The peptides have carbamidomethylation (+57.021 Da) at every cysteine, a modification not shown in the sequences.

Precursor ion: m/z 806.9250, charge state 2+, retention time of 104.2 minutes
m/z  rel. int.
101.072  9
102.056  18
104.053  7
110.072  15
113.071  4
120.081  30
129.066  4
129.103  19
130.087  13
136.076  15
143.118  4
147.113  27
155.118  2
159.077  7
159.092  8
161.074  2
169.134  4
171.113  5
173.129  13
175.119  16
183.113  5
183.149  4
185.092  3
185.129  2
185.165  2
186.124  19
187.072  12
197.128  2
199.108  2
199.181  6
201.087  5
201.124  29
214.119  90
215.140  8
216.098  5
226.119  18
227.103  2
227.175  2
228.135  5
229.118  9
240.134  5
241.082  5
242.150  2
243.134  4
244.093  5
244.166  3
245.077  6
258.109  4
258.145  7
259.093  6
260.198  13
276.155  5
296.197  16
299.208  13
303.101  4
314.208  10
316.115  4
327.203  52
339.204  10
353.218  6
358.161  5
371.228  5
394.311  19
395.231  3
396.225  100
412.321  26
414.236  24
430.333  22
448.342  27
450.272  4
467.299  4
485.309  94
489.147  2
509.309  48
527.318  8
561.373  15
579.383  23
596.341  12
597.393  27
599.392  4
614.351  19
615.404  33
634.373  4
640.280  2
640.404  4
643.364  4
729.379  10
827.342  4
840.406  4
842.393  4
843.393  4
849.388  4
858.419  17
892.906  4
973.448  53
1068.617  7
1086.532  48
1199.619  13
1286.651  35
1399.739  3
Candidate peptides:
- (carb)-GIISLLDEDEPQLK (confidence 0.99)
PTMs: carbamylation on the N-terminus
Precursor error: -0.1 ppm
Protein: 26S proteasome non-ATPase regulatory subunit 1 (PSMD1, Q99460)
Protein positions: 7-20
Residues whose order the peaks leave open: G1-I2, P11-Q12
Fragment assignments:
mz,ion
147.113,y1
260.198,y2
485.309,y4
614.351,y5
729.379,y6
858.419,y7
973.448,y8
1086.532,y9
1199.619,y10
1286.651,y11
1399.739,y12
214.119,b2
327.203,b3
414.236,b4
527.318,b5
640.404,b6
129.103,y1-H2O
130.087,y1-NH3
371.228,y3-NH3
467.299,y4-H2O
596.341,y5-H2O
840.406,y7-H2O
396.225,b4-H2O
509.309,b5-H2O
186.124,a2
299.208,a3
173.129,internal-IS-CO
183.113,internal-IS-H2O
199.108,internal-EP-CO
199.181,internal-II-CO
201.124,internal-IS
226.119,internal-PQ
227.103,internal-EP
227.175,internal-II
229.118,internal-LD
242.150,internal-QL
245.077,internal-DE
296.197,internal-IIS-H2O
314.208,internal-IIS
339.204,internal-PQL
358.161,internal-LDE
489.147,internal-DEDE
101.072,immonium Q
102.056,immonium E

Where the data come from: In terms of species, the sample is from Homo sapiens. Conditions of this sample: material: bladder tissue; method: LC-MS/MS, Q Exactive HF. Precursor fragmentation: HCD.